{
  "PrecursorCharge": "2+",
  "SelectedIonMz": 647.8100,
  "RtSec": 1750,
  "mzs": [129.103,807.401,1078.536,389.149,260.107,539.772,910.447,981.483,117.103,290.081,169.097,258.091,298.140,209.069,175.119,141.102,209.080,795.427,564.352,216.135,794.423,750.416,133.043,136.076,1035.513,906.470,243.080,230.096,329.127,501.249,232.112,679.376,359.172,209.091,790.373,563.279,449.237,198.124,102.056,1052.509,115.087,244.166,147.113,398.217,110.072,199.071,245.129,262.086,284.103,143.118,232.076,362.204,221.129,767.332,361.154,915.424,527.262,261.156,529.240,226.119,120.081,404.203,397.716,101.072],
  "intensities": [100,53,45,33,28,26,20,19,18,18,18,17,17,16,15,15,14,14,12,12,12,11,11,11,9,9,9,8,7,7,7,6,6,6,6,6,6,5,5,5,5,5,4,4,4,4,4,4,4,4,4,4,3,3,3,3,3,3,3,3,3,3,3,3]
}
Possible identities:
1. VC(cam)EVPFNSTNK	99%
Observed mass: 1293.605 Da
Interpreted peaks:
102.056: imm. E
120.081: imm. F
129.103: y1-H2O
133.043: imm. C(cam)
147.113: y1
232.112: a2
260.107: b2
261.156: y2
359.172: int PFN
361.154: a3
362.204: y3
389.149: b3
404.203: y7 2+
449.237: y4
563.279: y5
790.373: y7-NH3
807.401: y7
906.470: y8
1035.513: y9

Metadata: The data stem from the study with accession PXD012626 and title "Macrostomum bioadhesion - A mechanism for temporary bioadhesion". The biological source of the sample is Macrostomum lignano. Recorded for this sample: strain: DV1; material: tail tissue; extract: deglycosylated. The proteins underwent trypsin digestion. Acquisition: HCD on Q Exactive.